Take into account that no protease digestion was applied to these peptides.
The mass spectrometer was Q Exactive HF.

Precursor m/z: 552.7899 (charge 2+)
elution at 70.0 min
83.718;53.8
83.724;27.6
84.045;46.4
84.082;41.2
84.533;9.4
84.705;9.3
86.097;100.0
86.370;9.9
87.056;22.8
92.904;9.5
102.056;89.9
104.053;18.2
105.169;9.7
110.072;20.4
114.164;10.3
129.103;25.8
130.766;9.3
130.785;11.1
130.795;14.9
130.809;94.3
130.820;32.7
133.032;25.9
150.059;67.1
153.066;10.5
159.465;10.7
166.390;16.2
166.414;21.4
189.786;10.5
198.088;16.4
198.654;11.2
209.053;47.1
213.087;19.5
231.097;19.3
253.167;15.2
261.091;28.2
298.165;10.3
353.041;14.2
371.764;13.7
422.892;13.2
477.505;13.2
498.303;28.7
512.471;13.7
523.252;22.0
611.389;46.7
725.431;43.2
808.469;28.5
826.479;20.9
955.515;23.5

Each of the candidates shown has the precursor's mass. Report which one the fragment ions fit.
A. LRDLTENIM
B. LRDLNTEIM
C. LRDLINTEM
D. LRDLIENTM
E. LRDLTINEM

Best fit: C
Number of matched b and y ions: 3 for A, 3 for B, 6 for C, 4 for D and 4 for E.

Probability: 0.99
Annotated peaks: 84.045 imm. E-H2O | 86.097 imm. L/I | 87.056 imm. N | 102.056 imm. E | 104.053 imm. M | 150.059 y1 | 253.167 b2-NH3 | 261.091 y2-H2O | 498.303 b4 | 611.389 b5 | 725.431 b6 | 808.469 b7-H2O | 826.479 b7 | 955.515 b8